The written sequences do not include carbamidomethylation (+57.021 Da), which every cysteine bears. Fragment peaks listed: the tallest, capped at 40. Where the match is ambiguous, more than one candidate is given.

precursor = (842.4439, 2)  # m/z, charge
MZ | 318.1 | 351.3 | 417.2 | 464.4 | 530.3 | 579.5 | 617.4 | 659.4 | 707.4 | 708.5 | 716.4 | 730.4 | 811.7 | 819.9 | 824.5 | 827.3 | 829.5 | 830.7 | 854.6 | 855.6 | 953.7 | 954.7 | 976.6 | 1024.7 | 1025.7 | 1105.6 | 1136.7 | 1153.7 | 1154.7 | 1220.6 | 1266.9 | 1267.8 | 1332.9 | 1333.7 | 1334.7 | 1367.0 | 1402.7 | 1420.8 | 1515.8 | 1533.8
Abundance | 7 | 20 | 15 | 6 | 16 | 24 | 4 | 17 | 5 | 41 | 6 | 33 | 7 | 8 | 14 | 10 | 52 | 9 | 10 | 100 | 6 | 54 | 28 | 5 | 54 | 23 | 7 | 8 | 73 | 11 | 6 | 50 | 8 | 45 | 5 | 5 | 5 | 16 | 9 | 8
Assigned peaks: 318.1 (b3) | 351.3 (y3) | 417.2 (b4) | 464.4 (y4) | 530.3 (b5) | 579.5 (y5) | 659.4 (b6) | 708.5 (y6) | 730.4 (b7) | 811.7 (b8-H2O) | 829.5 (b8) | 830.7 (b8+i) | 855.6 (y7) | 954.7 (y8) | 976.6 (b9) | 1025.7 (y9) | 1105.6 (b10) | 1136.7 (y10-H2O) | 1154.7 (y10) | 1220.6 (b11) | 1267.8 (y11) | 1333.7 (b12) | 1334.7 (b12+i) | 1367.0 (y12) | 1402.7 (b13-H2O) | 1420.8 (b13) | 1515.8 (b14-H2O) | 1533.8 (b14)
Plausible peptides:
1. ADMVIEAVFEDLSLK(+4.03), probability 99%
Molecular formula: C75H118[2H]4N16O25S; Mass error: -0.4 ppm; Explained intensity: 89%; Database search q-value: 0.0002; Organism: Homo sapiens; Order taken from the database: A1-M3

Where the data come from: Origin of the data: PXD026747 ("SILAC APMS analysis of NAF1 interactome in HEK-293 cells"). The sample was sourced from Homo sapiens. Affinity purification of GFP-tagged H/ACA RNP proteins (NAF1, NHP2, GAR1) from inducible HEK293 cells with SILAC labelling against control cells without the tagged protein. The aim is to map the interactome and the assembly intermediates of box H/ACA RNPs. Sample details: strain: Flp-In T-REx 293; material: cells; time: 3 h induction. Digested with trypsin. Measurements were performed with LTQ Orbitrap Elite as the instrument. Fragment masses are of low resolution, good to about 0.5 m/z.